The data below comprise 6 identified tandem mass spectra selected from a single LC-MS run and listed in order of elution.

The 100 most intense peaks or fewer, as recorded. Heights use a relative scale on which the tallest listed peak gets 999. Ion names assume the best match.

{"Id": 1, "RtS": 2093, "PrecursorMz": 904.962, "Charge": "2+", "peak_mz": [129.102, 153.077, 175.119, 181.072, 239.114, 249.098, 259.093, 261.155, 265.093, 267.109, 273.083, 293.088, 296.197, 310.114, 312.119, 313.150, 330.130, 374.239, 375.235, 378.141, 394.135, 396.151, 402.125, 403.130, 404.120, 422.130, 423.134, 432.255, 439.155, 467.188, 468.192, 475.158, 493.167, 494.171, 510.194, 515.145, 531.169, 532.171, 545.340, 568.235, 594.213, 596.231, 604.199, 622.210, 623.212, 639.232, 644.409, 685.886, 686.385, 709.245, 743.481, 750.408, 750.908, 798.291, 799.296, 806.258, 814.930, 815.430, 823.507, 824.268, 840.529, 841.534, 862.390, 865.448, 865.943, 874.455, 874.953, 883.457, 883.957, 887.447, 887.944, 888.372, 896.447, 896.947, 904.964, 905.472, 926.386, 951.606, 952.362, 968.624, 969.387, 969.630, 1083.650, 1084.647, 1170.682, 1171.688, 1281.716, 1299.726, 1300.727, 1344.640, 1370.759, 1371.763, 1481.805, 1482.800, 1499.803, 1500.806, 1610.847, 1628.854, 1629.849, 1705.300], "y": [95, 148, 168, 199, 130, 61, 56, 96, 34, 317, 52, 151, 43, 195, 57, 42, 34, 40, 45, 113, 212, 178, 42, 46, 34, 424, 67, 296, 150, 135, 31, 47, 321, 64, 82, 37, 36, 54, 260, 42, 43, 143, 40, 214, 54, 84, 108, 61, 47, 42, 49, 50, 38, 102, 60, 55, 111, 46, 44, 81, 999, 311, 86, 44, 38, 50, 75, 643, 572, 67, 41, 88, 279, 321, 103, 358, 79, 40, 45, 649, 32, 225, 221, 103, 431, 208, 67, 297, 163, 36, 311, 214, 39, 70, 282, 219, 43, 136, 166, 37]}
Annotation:
m/z 175.119: y1
m/z 375.235: y3
m/z 432.255: y4
m/z 545.340: y5
m/z 644.409: y6
m/z 743.481: y7
m/z 840.529: y8
m/z 968.624: y9
m/z 1083.650: y10
m/z 1170.682: y11
m/z 1299.726: y12
m/z 1370.759: y13
m/z 685.886: y13 2+
m/z 1499.803: y14
m/z 750.408: y14 2+
m/z 1628.854: y15
m/z 814.930: y15 2+
m/z 181.072: b1
m/z 310.114: b2
m/z 439.155: b3
m/z 510.194: b4
m/z 639.232: b5
m/z 969.387: b8
m/z 823.507: y8-NH3
m/z 951.606: y9-NH3
m/z 1281.716: y12-H2O
m/z 1481.805: y14-H2O
m/z 1610.847: y15-H2O
m/z 952.362: b8-NH3
m/z 153.077: a1
m/z 896.447: p-NH3 2+
m/z 904.964: p 2+
m/z 259.093: internal EE
m/z 296.197: internal PVV
m/z 312.119: internal EEA-H2O
m/z 330.130: internal EEA
m/z 686.385: y13 2+ isotope
m/z 750.908: y14 2+ isotope
m/z 815.430: y15 2+ isotope
m/z 841.534: y8 isotope
m/z 896.947: p-NH3 2+ isotope
m/z 969.630: y9 isotope
m/z 1084.647: y10 isotope
m/z 1171.688: y11 isotope
m/z 1300.727: y12 isotope
m/z 1371.763: y13 isotope
m/z 1482.800: y14-H2O isotope
m/z 1500.806: y14 isotope
m/z 1629.849: y15 isotope
ID: (carb)-HEEAESDKPVVIGSIR (confidence 99%)
Elemental formula: C76H125N23O28
Backbone bonds with an ion: 14 of 15
Order taken from the database: S14-I15

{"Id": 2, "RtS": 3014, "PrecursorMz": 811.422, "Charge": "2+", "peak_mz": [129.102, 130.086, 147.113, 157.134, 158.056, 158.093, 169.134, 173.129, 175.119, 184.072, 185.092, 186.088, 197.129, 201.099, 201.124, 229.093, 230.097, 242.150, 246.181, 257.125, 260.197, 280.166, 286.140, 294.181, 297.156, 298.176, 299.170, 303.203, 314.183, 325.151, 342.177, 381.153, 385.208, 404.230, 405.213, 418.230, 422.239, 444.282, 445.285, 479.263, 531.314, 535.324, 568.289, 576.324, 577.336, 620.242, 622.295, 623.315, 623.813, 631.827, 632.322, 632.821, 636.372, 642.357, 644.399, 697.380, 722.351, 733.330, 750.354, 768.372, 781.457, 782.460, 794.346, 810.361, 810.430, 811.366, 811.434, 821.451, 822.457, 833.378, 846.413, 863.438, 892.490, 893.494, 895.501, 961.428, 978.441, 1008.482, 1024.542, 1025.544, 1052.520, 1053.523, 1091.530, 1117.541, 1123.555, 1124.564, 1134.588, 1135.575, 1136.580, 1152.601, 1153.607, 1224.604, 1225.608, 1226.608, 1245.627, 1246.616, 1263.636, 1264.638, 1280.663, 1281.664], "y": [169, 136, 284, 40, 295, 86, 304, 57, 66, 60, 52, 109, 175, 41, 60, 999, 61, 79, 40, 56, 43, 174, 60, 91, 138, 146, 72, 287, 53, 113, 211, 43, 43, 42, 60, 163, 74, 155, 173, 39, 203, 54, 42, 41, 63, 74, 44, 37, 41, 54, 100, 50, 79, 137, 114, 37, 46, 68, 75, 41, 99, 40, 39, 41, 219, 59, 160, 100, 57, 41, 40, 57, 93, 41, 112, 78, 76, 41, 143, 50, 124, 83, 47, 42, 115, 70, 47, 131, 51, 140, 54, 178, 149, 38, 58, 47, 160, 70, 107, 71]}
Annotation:
m/z 147.113: y1
m/z 246.181: y2
m/z 303.203: y3
m/z 418.230: y4
m/z 531.314: y5
m/z 644.399: y6
m/z 781.457: y7
m/z 895.501: y8
m/z 1024.542: y9
m/z 1152.601: y10
m/z 1280.663: y11
m/z 697.380: y12 2+
m/z 158.056: b1
m/z 229.093: b2
m/z 342.177: b3
m/z 978.441: b8
m/z 1091.530: b9
m/z 129.102: y1-H2O
m/z 130.086: y1-NH3
m/z 1134.588: y10-H2O
m/z 1135.575: y10-NH3
m/z 568.289: y10-NH3 2+
m/z 1263.636: y11-NH3
m/z 631.827: y11-H2O 2+
m/z 632.322: y11-NH3 2+
m/z 325.151: b3-NH3
m/z 201.099: a2
m/z 314.183: a3
m/z 242.150: internal LQ
m/z 257.125: internal QQ
m/z 286.140: internal IDG
m/z 381.153: internal ENH
m/z 385.208: internal IDGV
m/z 479.263: internal HIID
m/z 230.097: b2 isotope
m/z 632.821: y11-NH3 2+ isotope
m/z 782.460: y7 isotope
m/z 1025.544: y9 isotope
m/z 1136.580: y10-NH3 isotope
m/z 1153.607: y10 isotope
m/z 1264.638: y11-NH3 isotope
m/z 1281.664: y11 isotope
ID: (carb)-NALQQENHIIDGVK (confidence 99%)
Elemental formula: C68H112N22O24
Backbone bonds with an ion: 13 of 13
Order taken from the database: none

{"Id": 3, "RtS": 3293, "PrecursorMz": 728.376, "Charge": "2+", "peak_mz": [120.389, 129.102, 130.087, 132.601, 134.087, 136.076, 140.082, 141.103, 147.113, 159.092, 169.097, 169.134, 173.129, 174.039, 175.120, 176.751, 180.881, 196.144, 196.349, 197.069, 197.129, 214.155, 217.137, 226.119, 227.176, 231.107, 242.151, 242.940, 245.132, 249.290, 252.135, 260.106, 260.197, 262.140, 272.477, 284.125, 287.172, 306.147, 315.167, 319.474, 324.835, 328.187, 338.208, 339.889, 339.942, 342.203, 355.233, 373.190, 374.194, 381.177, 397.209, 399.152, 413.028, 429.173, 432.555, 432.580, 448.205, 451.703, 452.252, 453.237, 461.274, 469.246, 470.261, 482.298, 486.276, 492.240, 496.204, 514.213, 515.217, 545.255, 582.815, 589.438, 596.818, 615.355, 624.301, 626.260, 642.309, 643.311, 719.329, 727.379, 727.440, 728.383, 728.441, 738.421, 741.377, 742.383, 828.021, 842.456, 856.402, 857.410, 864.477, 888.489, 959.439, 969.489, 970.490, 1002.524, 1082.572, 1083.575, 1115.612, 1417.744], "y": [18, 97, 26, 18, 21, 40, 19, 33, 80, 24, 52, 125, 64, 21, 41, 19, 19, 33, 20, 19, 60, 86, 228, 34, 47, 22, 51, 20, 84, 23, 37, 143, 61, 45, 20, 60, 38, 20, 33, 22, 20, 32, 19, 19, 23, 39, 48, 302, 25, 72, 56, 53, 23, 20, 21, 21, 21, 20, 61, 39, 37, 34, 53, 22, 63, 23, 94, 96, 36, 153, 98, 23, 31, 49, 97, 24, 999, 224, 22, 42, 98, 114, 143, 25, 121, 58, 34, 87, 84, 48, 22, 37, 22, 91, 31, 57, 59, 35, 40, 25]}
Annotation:
m/z 147.113: y1
m/z 262.140: y2
m/z 448.205: y4
m/z 545.255: y5
m/z 642.309: y6
m/z 741.377: y7
m/z 856.402: y8
m/z 969.489: y9
m/z 1082.572: y10
m/z 245.132: b2
m/z 373.190: b3
m/z 486.276: b4
m/z 129.102: y1-H2O
m/z 130.087: y1-NH3
m/z 624.301: y6-H2O
m/z 596.818: y11-H2O 2+
m/z 469.246: b4-NH3
m/z 217.137: a2
m/z 169.134: internal VP-CO
m/z 197.129: internal VP
m/z 214.155: internal QL-CO
m/z 227.176: internal LL
m/z 242.151: internal QL
m/z 252.135: internal PPG
m/z 260.106: internal MQ
m/z 284.125: internal PGE
m/z 328.187: internal LDV
m/z 342.203: internal LLD
m/z 355.233: internal QLL
m/z 381.177: internal PPGE
m/z 399.152: internal PGED
m/z 470.261: internal QLLD
m/z 496.204: internal PPGED
m/z 374.194: b3 isotope
m/z 643.311: y6 isotope
m/z 742.383: y7 isotope
m/z 857.410: y8 isotope
m/z 970.490: y9 isotope
m/z 1083.575: y10 isotope
ID: IMQLLDVPPGEDK isolated at M+1 (confidence 90%)
Elemental formula: C64H107N15O21S
Backbone bonds with an ion: 10 of 12
Order taken from the database: I1-M2, G10-E11

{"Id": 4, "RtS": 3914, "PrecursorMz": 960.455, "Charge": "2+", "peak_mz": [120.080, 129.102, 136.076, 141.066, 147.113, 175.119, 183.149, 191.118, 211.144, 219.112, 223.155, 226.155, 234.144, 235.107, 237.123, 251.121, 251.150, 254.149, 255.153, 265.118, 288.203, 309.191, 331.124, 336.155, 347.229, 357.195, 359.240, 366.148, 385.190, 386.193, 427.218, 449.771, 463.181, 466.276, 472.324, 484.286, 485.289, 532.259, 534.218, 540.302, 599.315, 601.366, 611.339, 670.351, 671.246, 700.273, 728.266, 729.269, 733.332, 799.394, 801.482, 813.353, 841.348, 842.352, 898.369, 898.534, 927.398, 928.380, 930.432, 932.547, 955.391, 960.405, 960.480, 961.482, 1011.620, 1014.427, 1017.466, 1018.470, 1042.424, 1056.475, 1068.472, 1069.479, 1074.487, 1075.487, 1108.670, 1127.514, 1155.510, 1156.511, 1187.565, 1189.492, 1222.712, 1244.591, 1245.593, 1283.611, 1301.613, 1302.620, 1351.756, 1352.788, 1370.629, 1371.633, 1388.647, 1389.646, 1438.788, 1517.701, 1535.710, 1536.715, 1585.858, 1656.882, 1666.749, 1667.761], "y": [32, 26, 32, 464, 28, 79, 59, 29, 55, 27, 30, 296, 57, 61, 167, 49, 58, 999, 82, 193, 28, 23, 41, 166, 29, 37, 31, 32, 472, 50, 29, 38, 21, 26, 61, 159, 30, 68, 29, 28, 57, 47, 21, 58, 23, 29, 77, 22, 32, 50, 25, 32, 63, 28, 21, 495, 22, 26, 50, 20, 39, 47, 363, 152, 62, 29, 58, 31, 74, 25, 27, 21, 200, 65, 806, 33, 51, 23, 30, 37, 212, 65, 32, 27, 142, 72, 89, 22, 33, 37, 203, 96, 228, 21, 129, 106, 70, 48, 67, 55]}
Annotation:
m/z 147.113: y1
m/z 234.144: y2
m/z 347.229: y3
m/z 484.286: y4
m/z 599.315: y5
m/z 670.351: y6
m/z 799.394: y7
m/z 930.432: y8
m/z 1017.466: y9
m/z 1074.487: y10
m/z 1187.565: y11
m/z 1244.591: y12
m/z 1301.613: y13
m/z 1388.647: y14
m/z 1535.710: y15
m/z 1666.749: y16
m/z 141.066: b1
m/z 254.149: b2
m/z 385.190: b3
m/z 532.259: b4
m/z 733.332: b7
m/z 129.102: y1-H2O
m/z 466.276: y4-H2O
m/z 1056.475: y10-H2O
m/z 1283.611: y13-H2O
m/z 1370.629: y14-H2O
m/z 1517.701: y15-H2O
m/z 226.155: a2
m/z 357.195: a3
m/z 223.155: internal HI-CO
m/z 235.107: internal FS
m/z 251.150: internal HI
m/z 366.148: internal MFS
m/z 120.080: immonium F
m/z 255.153: b2 isotope
m/z 386.193: b3 isotope
m/z 485.289: y4 isotope
m/z 1018.470: y9 isotope
m/z 1075.487: y10 isotope
m/z 1245.593: y12 isotope
m/z 1302.620: y13 isotope
m/z 1371.633: y14-H2O isotope
m/z 1389.646: y14 isotope
m/z 1536.715: y15 isotope
m/z 1667.761: y16 isotope
ID: (carb)-PIMFSGGIGSMEADHISK (confidence 99%)
Elemental formula: C82H130N22O27S2
Backbone bonds with an ion: 17 of 17
Order taken from the database: none

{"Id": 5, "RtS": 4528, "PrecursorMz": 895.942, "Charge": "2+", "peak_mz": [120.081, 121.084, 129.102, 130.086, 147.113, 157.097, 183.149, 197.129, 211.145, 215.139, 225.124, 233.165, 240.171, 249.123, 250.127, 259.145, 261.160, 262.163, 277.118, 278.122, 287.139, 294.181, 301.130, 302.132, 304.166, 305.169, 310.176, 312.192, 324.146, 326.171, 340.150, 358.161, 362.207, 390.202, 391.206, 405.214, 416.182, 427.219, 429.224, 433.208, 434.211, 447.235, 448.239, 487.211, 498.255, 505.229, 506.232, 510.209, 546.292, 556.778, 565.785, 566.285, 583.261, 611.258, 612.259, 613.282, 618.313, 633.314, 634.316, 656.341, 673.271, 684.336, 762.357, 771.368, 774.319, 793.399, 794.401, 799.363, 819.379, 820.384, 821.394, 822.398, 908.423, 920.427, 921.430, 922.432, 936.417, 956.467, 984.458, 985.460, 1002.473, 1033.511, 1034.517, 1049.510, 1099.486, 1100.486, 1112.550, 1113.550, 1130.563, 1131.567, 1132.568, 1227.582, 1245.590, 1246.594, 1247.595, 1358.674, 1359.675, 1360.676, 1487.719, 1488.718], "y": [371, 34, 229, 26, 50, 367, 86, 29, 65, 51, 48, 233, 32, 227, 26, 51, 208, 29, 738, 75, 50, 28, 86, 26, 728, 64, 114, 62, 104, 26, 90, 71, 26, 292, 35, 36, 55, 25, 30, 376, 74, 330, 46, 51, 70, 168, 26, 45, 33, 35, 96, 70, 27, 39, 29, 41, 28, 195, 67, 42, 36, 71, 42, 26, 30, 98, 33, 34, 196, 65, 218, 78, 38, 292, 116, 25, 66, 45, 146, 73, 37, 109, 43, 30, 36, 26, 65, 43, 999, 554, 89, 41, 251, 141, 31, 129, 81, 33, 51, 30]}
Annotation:
m/z 147.113: y1
m/z 310.176: y2
m/z 447.235: y3
m/z 633.314: y4
m/z 762.357: y5
m/z 819.379: y6
m/z 920.427: y7
m/z 1033.511: y8
m/z 1130.563: y9
m/z 565.785: y9 2+
m/z 1245.590: y10
m/z 1358.674: y11
m/z 1487.719: y12
m/z 157.097: b1
m/z 304.166: b2
m/z 433.208: b3
m/z 546.292: b4
m/z 130.086: y1-NH3
m/z 429.224: y3-H2O
m/z 1112.550: y9-H2O
m/z 556.778: y9-H2O 2+
m/z 1227.582: y10-H2O
m/z 129.102: a1
m/z 405.214: a3
m/z 183.149: internal PL-CO
m/z 197.129: internal LT-H2O
m/z 211.145: internal PL
m/z 215.139: internal LT
m/z 249.123: internal FE-CO
m/z 277.118: internal FE
m/z 294.181: internal PLT-H2O
m/z 301.130: internal HY
m/z 312.192: internal PLT
m/z 324.146: internal WH
m/z 326.171: internal LDP
m/z 340.150: internal ELD-H2O
m/z 358.161: internal ELD
m/z 390.202: internal FEL
m/z 427.219: internal DPLT
m/z 487.211: internal WHY
m/z 498.255: internal PLTGE
m/z 505.229: internal FELD
m/z 510.209: internal GEWH
m/z 684.336: internal PLTGEW
m/z 120.081: immonium F
m/z 121.084: immonium F isotope
m/z 250.127: internal FE-CO isotope
m/z 278.122: internal FE isotope
m/z 302.132: internal HY isotope
m/z 305.169: b2 isotope
m/z 391.206: internal FEL isotope
m/z 434.211: b3 isotope
m/z 448.239: y3 isotope
m/z 506.232: internal FELD isotope
m/z 566.285: y9 2+ isotope
m/z 634.316: y4 isotope
m/z 820.384: y6 isotope
m/z 921.430: y7 isotope
m/z 922.432: y7 2nd isotope
m/z 1034.517: y8 isotope
m/z 1113.550: y9-H2O isotope
m/z 1131.567: y9 isotope
m/z 1132.568: y9 2nd isotope
m/z 1246.594: y10 isotope
m/z 1247.595: y10 2nd isotope
m/z 1359.675: y11 isotope
m/z 1360.676: y11 2nd isotope
m/z 1488.718: y12 isotope
ID: (carb)-LFELDPLTGEWHYK (confidence 99%)
Elemental formula: C85H119N19O24
Backbone bonds with an ion: 13 of 13
Order taken from the database: none

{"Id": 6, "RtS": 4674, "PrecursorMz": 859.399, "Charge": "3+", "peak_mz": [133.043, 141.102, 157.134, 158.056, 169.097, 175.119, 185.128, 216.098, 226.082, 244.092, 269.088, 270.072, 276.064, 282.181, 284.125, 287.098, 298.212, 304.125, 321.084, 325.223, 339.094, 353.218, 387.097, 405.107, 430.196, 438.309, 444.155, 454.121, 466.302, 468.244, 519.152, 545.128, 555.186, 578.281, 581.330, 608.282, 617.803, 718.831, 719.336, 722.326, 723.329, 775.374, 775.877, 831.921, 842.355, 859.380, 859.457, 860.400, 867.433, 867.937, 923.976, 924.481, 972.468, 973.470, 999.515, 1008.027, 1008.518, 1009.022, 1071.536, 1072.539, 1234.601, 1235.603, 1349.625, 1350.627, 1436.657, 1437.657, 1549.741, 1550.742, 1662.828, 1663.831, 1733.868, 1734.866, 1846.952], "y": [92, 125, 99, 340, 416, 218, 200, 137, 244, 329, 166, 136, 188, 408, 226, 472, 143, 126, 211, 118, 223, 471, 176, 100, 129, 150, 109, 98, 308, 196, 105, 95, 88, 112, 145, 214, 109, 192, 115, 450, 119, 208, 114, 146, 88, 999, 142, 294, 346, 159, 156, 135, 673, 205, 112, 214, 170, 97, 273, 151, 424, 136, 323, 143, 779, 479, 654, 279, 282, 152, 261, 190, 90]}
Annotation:
m/z 175.119: y1
m/z 608.282: y5
m/z 722.326: y6
m/z 430.196: y7 2+
m/z 972.468: y8
m/z 1071.536: y9
m/z 1234.601: y10
m/z 617.803: y10 2+
m/z 1349.625: y11
m/z 1436.657: y12
m/z 718.831: y12 2+
m/z 1549.741: y13
m/z 775.374: y13 2+
m/z 1662.828: y14
m/z 831.921: y14 2+
m/z 1733.868: y15
m/z 867.433: y15 2+
m/z 1846.952: y16
m/z 923.976: y16 2+
m/z 1008.027: y18 2+
m/z 158.056: b1
m/z 287.098: b2
m/z 842.355: y7-NH3
m/z 999.515: y18-NH3 2+
m/z 269.088: b2-H2O
m/z 270.072: b2-NH3
m/z 545.128: b4-NH3
m/z 141.102: internal PA-CO
m/z 157.134: internal AL-CO
m/z 169.097: internal PA
m/z 185.128: internal AL
m/z 216.098: internal NT
m/z 276.064: internal C(cam)D
m/z 282.181: internal PAL
m/z 284.125: internal DPA
m/z 298.212: internal LAL
m/z 353.218: internal PALA
m/z 387.097: internal EC(cam)D-H2O
m/z 405.107: internal EC(cam)D
m/z 444.155: internal C(cam)DPA
m/z 466.302: internal PALAL
m/z 133.043: immonium C(cam)
m/z 719.336: y12 2+ isotope
m/z 723.329: y6 isotope
m/z 775.877: y13 2+ isotope
m/z 867.937: y15 2+ isotope
m/z 924.481: y16 2+ isotope
m/z 973.470: y8 isotope
m/z 1072.539: y9 isotope
m/z 1235.603: y10 isotope
m/z 1350.627: y11 isotope
m/z 1437.657: y12 isotope
m/z 1550.742: y13 isotope
m/z 1663.831: y14 isotope
m/z 1734.866: y15 isotope
ID: (carb)-NEC(cam)DPALALLSDYVLHNSNTMR (confidence 99%)
Elemental formula: C107H170N32O38S2
Backbone bonds with an ion: 16 of 21
Order taken from the database: C3-D4, P5-A6, S18-M21

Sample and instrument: Derived from Homo sapiens. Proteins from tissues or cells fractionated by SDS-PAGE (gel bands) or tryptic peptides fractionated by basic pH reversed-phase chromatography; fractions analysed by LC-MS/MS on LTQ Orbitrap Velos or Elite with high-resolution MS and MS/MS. Sample details: clinical group: histologically normal; time: adult; material: CD4+ T cells; extract: basic reversed-phase peptide fractionation; method: basic reversed-phase fractionation, LTQ Orbitrap Elite; fraction: 17. The enzyme used for digestion was trypsin. Spectra were acquired by HCD fragmentation.